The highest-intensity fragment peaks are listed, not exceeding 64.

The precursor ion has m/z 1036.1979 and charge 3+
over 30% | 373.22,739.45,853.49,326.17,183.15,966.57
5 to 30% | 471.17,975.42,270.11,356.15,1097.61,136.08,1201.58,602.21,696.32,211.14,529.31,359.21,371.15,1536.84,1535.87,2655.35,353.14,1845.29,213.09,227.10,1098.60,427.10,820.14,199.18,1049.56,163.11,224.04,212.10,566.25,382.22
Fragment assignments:
373.22  y3 +PSR[Methyl]
529.31  y5 +GV
739.45  y7 +PL
853.49  y8 +N
966.57  y9 +L
1097.61  y10 +M
1535.87  y14
1201.58  b10
199.18  a2
183.15  int LP-28
211.14  int LP
212.10  int NP
213.09  int PD
227.10  int PE
270.11  int PDG
326.17  int LPD
356.15  int PEE
371.15  int PDGT
471.17  int PEED
602.21  int PEEDM
136.08  imm. Y
Match: ILPEEDMPYLPDGTPIDIMLNPLGVPSR[Methyl] (possible, 40%) / something else (possible, 60%)

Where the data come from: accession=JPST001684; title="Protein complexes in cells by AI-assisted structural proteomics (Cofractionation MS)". The origin of the sample is Bacillus subtilis subsp. subtilis str. 168. The sample: strain: 168. The digesting enzyme was trypsin. MS used: Q Exactive.